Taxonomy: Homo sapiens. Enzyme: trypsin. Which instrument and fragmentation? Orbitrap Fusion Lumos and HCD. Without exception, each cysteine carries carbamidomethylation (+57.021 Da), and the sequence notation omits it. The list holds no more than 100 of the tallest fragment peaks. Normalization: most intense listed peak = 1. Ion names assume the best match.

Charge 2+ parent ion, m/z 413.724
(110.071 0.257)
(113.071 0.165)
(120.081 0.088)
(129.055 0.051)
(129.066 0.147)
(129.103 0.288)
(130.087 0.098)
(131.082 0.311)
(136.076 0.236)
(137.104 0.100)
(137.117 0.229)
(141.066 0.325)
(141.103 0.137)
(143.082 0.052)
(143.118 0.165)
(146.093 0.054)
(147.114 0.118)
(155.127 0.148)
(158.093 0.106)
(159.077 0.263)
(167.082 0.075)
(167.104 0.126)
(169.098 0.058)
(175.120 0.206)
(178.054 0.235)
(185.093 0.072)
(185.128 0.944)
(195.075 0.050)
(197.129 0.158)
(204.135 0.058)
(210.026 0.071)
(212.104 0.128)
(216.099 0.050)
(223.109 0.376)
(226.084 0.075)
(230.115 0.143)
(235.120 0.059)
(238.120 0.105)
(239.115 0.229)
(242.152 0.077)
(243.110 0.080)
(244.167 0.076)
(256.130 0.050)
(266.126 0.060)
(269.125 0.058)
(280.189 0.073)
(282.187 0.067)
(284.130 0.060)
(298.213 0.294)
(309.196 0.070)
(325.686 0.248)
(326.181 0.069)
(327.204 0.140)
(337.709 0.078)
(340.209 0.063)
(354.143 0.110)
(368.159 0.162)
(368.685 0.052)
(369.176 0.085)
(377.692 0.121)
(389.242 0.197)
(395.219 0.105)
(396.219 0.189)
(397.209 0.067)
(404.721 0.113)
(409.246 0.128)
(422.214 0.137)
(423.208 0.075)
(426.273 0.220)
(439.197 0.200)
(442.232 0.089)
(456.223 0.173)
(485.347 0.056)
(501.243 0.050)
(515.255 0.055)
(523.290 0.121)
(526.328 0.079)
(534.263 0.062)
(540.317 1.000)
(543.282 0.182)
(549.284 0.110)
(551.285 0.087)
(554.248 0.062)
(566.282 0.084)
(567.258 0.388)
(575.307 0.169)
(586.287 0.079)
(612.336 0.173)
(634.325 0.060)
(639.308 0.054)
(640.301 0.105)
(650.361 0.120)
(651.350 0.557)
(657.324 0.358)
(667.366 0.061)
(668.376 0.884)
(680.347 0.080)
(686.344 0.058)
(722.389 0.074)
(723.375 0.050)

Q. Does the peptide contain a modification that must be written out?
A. Yes. Reportable: a heavy SILAC label on R7.

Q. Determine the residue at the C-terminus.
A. Arginine, symbol R.

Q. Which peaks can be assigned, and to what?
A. a2 at 131.08; b2-H2O at 141.07; b2 at 159.08; y1 at 185.13; b3-H2O at 269.13; y2 at 298.21; y5-NH3++ at 326.18; parent-H2O++ at 404.72; y3-NH3 at 409.25; y3 at 426.27; y4-NH3 at 523.29; y4 at 540.32; y5-NH3 at 651.35; y5 at 668.38

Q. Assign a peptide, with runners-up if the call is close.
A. GTQNQLR(+10) (99%)

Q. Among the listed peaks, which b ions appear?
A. b2.